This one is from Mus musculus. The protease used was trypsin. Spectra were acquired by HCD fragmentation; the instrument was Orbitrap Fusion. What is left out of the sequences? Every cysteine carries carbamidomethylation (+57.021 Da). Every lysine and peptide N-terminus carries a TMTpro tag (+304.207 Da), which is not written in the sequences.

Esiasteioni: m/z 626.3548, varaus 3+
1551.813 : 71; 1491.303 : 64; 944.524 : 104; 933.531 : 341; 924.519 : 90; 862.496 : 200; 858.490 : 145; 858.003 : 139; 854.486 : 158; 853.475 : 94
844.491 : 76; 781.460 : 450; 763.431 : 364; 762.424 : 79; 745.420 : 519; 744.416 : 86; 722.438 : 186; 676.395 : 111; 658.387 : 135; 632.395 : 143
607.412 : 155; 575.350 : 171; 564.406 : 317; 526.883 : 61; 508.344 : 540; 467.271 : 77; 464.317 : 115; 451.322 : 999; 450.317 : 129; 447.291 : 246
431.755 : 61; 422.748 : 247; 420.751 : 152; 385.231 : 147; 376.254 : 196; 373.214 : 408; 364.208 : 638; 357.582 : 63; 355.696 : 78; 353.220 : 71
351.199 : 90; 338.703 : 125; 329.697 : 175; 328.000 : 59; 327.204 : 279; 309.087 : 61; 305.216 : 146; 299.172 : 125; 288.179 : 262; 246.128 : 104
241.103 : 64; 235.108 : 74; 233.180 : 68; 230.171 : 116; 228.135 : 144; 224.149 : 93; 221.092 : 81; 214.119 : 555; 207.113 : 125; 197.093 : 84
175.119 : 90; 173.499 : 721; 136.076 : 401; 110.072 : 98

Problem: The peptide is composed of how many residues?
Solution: Number of residues: 12.

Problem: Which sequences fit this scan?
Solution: AAQTSVAYGCIK (0.99)

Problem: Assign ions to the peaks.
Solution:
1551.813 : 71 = ?; 1491.303 : 64 = ?; 944.524 : 104 = y5; 933.531 : 341 = b7; 924.519 : 90 = ?; 862.496 : 200 = b6; 858.490 : 145 = ?; 858.003 : 139 = ?; 854.486 : 158 = ?; 853.475 : 94 = ?
844.491 : 76 = b6-H2O; 781.460 : 450 = y4; 763.431 : 364 = b5; 762.424 : 79 = ?; 745.420 : 519 = b5-H2O; 744.416 : 86 = ?; 722.438 : 186 = ?; 676.395 : 111 = b4; 658.387 : 135 = b4-H2O; 632.395 : 143 = ?
607.412 : 155 = ?; 575.350 : 171 = b3; 564.406 : 317 = y2; 526.883 : 61 = ?; 508.344 : 540 = ?; 467.271 : 77 = ?; 464.317 : 115 = ?; 451.322 : 999 = y1; 450.317 : 129 = ?; 447.291 : 246 = b2
431.755 : 61 = ?; 422.748 : 247 = ?; 420.751 : 152 = ?; 385.231 : 147 = ?; 376.254 : 196 = b1; 373.214 : 408 = ?; 364.208 : 638 = ?; 357.582 : 63 = ?; 355.696 : 78 = ?; 353.220 : 71 = ?
351.199 : 90 = ?; 338.703 : 125 = ?; 329.697 : 175 = ?; 328.000 : 59 = ?; 327.204 : 279 = ?; 309.087 : 61 = ?; 305.216 : 146 = whole tag; 299.172 : 125 = ?; 288.179 : 262 = ?; 246.128 : 104 = ?
241.103 : 64 = ?; 235.108 : 74 = ?; 233.180 : 68 = ?; 230.171 : 116 = ?; 228.135 : 144 = ?; 224.149 : 93 = ?; 221.092 : 81 = ?; 214.119 : 555 = ?; 207.113 : 125 = ?; 197.093 : 84 = ?
175.119 : 90 = ?; 173.499 : 721 = ?; 136.076 : 401 = imm. Y; 110.072 : 98 = ?